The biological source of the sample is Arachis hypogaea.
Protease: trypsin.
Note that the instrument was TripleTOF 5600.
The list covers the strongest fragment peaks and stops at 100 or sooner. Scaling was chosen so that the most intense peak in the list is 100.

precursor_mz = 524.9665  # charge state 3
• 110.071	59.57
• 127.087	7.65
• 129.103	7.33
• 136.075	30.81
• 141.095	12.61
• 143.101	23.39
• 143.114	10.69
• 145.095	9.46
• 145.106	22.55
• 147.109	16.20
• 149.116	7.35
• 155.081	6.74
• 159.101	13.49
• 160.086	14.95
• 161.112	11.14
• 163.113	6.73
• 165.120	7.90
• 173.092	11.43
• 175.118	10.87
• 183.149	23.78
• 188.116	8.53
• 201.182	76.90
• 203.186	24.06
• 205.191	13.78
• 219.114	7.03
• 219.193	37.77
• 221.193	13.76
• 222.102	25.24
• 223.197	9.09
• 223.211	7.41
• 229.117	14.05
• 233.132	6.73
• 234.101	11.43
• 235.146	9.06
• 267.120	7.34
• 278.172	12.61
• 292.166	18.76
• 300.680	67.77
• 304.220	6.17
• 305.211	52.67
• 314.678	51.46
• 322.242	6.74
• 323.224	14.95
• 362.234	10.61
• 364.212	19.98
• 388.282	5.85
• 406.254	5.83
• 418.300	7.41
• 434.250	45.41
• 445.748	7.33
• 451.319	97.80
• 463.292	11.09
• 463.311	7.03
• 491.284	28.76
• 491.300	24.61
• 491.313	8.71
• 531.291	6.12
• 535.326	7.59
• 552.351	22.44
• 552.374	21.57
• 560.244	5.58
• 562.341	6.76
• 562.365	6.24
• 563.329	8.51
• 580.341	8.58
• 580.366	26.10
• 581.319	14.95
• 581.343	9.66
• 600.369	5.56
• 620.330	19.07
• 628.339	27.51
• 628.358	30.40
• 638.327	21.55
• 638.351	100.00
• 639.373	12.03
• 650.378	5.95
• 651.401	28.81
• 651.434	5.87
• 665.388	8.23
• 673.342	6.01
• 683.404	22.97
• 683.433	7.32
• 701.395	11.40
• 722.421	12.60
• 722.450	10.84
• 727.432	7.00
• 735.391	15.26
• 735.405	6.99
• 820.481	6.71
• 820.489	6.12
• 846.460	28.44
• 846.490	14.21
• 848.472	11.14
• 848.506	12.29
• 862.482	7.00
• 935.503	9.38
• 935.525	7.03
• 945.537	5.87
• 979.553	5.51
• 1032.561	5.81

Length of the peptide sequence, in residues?
7 residues.

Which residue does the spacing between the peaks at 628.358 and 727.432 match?
Gap: 99.074 | Match: valine (V) | Residue mass: 99.068

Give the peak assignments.
* 451.319 = y1+
* 552.374 = y2+
* 683.404 = y3+
* 846.460 = y4+
* 945.537 = y5+
* 491.300 = b1+
* 628.358 = b2+
* 314.678 = b2++
* 727.432 = b3+
* 364.212 = b3++
* 445.748 = b4++
* 665.388 = y3-H2O+
* 463.292 = a1+
* 110.071 = Imm-H
* 136.075 = Imm-Y
* 305.211 = tag ion

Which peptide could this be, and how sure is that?
(itraq8)-WHVYMTK(itraq8)
Confidence: 99%

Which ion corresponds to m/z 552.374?
The signal at m/z 552.374 corresponds to y2+, namely the last 2 residues (TK), charge 1+.

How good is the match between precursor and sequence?
The calculated m/z equals 524.9654; accordingly, the error equals +2.1 ppm.

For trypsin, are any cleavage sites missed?
No.

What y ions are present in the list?
y1, y2, y3, y4 and y5.